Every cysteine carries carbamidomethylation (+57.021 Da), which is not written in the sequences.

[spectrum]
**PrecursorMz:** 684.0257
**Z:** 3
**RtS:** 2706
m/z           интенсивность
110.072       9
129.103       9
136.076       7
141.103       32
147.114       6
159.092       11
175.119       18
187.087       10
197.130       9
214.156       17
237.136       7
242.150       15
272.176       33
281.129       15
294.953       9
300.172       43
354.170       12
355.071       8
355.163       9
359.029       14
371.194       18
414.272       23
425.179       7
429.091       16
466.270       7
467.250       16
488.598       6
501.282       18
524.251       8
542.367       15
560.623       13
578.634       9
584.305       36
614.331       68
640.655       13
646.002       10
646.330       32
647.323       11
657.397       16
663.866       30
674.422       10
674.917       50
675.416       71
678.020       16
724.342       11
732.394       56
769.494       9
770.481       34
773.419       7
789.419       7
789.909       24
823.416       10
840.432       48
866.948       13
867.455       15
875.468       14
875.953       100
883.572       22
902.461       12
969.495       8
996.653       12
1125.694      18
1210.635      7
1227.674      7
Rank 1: LWATN[Deamidated]HVPEMVRPTLER
Chance of being right: 99%
Modifications: deamidation on N5 | Chemical formula: C91H144N26O26S | Calculated monoisotopic mass: 2049.0466 Da | Explained intensity: 52% | Protein match: Aldo-keto reductase family 1 member D1 (AKR1D1, P51857) | Species: Homo sapiens | Order not fixed by the main ion series: P8-E9, M10-E16
Peaks accounted for:
875.953,y15^2
614.331,y10^2
732.394,y12^2
840.432,y14^2
300.172,b2
584.305,y15^3
272.176,a2
646.330,y16^3
663.866,y11^2
789.909,y13^2
175.119,y1
501.282,y8^2
678.020,precursor-H2O^3
867.455,y15-H2O^2 iso1
560.623,y14^3
866.948,y15-H2O^2
902.461,b8-H2O
724.342,b6
159.092,immonium W
823.416,b7
110.072,immonium H
197.130,int. VP
237.136,int. HV
1210.635,y10-NH3
425.179,int. ATN[Deamidated]H

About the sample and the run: This one is from Homo sapiens. enzyme=trypsin. Fragment ions were generated by HCD.